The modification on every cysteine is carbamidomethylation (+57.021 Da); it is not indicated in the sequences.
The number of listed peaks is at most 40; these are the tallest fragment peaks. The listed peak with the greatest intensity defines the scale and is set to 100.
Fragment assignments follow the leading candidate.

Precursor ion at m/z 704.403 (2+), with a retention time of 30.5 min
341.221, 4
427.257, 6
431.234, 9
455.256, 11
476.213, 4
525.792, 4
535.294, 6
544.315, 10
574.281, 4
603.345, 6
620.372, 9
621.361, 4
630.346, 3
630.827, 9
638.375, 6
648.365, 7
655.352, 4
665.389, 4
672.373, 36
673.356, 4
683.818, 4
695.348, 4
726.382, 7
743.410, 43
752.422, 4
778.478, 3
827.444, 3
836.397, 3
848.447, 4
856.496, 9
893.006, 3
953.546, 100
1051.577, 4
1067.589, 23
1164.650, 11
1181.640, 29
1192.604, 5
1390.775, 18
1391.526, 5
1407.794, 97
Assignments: 953.546 y8 | 1407.794 p | 743.410 y6 | 672.373 y5 | 1181.640 y10 | 1067.589 y9 | 455.256 b4 | 544.315 y4 | 431.234 y3 | 856.496 y7 | 726.382 y6-NH3 | 648.365 b6-NH3 | 525.792 y9-NH3++ | 655.352 y5-NH3 | 341.221 b3 | 665.389 b6
Rank 1: LINNPLAQLQQR (99%)
Chemical formula: C61H106N20O18; Theoretical neutral mass: 1406.7994 Da; Share of listed intensity explained: 75%; Bonds covered: 8 of 11; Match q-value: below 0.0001; Protein: Eukaryotic translation initiation factor 3 subunit E (INT6, A0A9W4UKV9); Protein's organism: Periconia digitata; Observed mass: 1406.791 Da; Stretches of unproven order: Q10-R12

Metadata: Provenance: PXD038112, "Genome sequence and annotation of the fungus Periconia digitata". The biological material was derived from Periconia digitata. Experimental condition: strain: Y3 (CNCM I-4278); material: mycelium. The proteins had been digested by trypsin. MS instrument: timsTOF Pro.